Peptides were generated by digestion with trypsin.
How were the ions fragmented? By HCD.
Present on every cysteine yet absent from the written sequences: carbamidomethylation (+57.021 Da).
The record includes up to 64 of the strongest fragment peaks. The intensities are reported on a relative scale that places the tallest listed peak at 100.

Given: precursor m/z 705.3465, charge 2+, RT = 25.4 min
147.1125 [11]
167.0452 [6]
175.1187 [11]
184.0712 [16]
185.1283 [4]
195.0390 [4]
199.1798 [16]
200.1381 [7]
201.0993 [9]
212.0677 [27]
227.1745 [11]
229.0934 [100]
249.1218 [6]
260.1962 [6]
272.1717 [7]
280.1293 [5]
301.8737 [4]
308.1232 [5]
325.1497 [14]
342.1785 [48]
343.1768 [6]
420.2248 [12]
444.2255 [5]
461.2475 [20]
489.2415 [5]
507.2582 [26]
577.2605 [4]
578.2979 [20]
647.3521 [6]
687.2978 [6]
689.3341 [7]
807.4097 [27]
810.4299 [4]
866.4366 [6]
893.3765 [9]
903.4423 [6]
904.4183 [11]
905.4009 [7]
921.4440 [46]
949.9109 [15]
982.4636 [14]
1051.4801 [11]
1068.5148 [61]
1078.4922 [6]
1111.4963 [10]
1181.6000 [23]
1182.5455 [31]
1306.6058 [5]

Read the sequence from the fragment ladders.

Converting the precursor at m/z 705.3465 (2+) to neutral mass gives 1408.678 Da.

y series, reading in from the C-terminus, initial value water plus a proton (19.018):
y1 147.1125: +128.0947 = K
y2 260.1962: +113.0837 = L/I
y3 420.2248: +160.0286 = C(+57.02)
y4 507.2582: +87.0334 = S
y5 578.2979: +71.0397 = A
y7 807.4097: +229.1118 = a gap that could be Q + T
y8 921.4440: +114.0343 = N
y9 1068.5148: +147.0708 = F
y10 1181.6000: +113.0852 = L/I
Spacing between the final y ion and MH+: 228.09 = a gap that could be M + P, or N + N

Stepping through the b ions from the N-terminus, beginning from a proton (1.007):
b2 229.0934: +228.0861 = a gap that could be M + P, or N + N
b3 342.1785: +113.0851 = L/I
b4 489.2415: +147.0630 = F
b? 903.4423: +414.2008 = residues left unassigned

These singly charged ions give only part of the sequence: [228.0861]LFN[229.1118]ASCLK. I and L are not distinguished.

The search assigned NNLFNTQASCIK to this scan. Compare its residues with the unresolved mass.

NN accounts for the 228.0861 gap (calc. 228.086).
TQ accounts for the 229.1118 gap (calc. 229.106).
Calculated mass 1408.677 Da; observed 1408.678 Da.

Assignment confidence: almost certain, 99%
Peak annotations:
- 147.1125: y1
- 201.0993: a2
- 212.0677: b2-17
- 229.0934: b2
- 260.1962: y2
- 325.1497: b3-17
- 342.1785: b3
- 420.2248: y3
- 461.2475: a4
- 489.2415: b4
- 507.2582: y4
- 578.2979: y5
- 687.2978: b6-17
- 689.3341: y6-17
- 807.4097: y7
- 903.4423: b8
- 904.4183: y8-17
- 921.4440: y8
- 1051.4801: y9-17
- 1068.5148: y9
- 1181.6000: y10